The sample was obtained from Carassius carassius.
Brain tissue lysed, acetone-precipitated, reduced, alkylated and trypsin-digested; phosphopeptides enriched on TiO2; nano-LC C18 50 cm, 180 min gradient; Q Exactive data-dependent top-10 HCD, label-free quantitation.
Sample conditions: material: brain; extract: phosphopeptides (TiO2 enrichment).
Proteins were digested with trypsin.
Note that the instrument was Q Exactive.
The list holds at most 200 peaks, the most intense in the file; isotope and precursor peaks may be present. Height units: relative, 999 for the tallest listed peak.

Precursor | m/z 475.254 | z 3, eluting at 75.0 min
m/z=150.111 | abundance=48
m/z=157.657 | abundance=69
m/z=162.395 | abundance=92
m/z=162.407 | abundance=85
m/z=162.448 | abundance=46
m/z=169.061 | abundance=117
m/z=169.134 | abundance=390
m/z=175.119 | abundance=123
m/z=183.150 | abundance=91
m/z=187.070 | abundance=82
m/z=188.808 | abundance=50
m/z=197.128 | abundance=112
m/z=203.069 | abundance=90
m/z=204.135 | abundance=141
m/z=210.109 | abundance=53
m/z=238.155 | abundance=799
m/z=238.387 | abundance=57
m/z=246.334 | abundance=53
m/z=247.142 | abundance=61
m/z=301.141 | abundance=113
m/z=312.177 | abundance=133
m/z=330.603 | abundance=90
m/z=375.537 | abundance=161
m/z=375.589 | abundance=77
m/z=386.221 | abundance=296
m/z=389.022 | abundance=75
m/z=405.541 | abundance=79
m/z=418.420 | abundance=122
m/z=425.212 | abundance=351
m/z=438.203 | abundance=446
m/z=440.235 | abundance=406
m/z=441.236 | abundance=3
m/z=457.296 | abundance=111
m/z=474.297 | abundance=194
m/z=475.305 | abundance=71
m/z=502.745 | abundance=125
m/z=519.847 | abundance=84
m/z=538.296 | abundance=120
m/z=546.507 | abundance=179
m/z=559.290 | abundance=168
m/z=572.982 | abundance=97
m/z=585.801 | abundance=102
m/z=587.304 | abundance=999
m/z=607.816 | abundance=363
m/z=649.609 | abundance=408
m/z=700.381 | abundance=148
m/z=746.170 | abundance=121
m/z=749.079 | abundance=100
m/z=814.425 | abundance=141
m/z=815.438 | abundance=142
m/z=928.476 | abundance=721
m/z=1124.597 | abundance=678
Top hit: EGLPVNNIFQHR (confidence 99%)
Elemental formula: C63H98N20O18; Monoisotopic mass: 1422.7368 Da; Source protein: Mediator of RNA polymerase II transcription subunit 16 (med16, A0A6P6QBJ5); Location: 319-330; Neutral mass: 1422.740 Da; Order taken from the database: E1-G2, P4-V5
Peak labels:
b2-18	169.061
y1	175.119
b2	187.070
y2	312.177
y9^3	375.537
int. PVNN	425.212
y3	440.235
y3 M+1	441.236
int. PVNNI	538.296
y4	587.304
y5	700.381
y6	814.425
y7	928.476
y9	1124.597